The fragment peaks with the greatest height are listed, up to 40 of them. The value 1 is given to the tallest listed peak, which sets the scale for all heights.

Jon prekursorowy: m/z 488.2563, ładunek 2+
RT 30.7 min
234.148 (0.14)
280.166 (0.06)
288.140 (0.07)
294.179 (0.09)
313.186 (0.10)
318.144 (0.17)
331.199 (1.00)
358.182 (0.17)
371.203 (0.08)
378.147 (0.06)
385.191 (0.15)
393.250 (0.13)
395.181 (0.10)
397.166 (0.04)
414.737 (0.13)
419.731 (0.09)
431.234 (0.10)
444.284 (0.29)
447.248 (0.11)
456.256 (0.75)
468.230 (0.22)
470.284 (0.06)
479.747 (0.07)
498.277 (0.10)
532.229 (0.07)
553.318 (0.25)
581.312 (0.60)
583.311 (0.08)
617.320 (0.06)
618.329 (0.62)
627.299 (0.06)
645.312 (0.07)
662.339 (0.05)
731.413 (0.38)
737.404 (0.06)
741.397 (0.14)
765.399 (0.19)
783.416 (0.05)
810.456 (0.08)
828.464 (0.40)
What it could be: {"M(ox)PIC(pam)LPSK": "99%"}
Modified residues: oxidation on M1 and propionamide on C4; Formula: C42H74N10O12S2; Theoretical neutral mass: 974.4929 Da; Mass error: +5.3 ppm; Explained intensity: 77%; Bonds covered: 6 of 7; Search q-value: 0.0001; Precursor neutral mass: 974.498 Da
Matched peaks:
- 234.148: y2
- 331.199: y3
- 444.284: y4
- 618.329: y5
- 731.413: y6
- 828.464: y7
- 414.737: y7++
- 358.182: b3
- 532.229: b4
- 645.312: b5
- 313.186: y3-H2O
- 810.456: y7-H2O
- 468.230: b4-CH4SO
- 581.312: b5-CH4SO
- 627.299: b5-H2O
- 765.399: b7-CH4SO
- 617.320: a5
- 456.256: precursor-CH4SO++
- 479.747: precursor-NH3++
- 288.140: internal-IC(pam)
- 385.191: internal-PIC(pam)
- 498.277: internal-PIC(pam)L

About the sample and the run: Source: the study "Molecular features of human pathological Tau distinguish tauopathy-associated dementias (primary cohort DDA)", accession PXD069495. Sample: Homo sapiens. Conditions of this sample: material: cerebral cortex; clinical group: Alzheimer disease; extract: sarkosyl-insoluble fraction. The digesting enzyme was trypsin. Instrument: timsTOF Pro.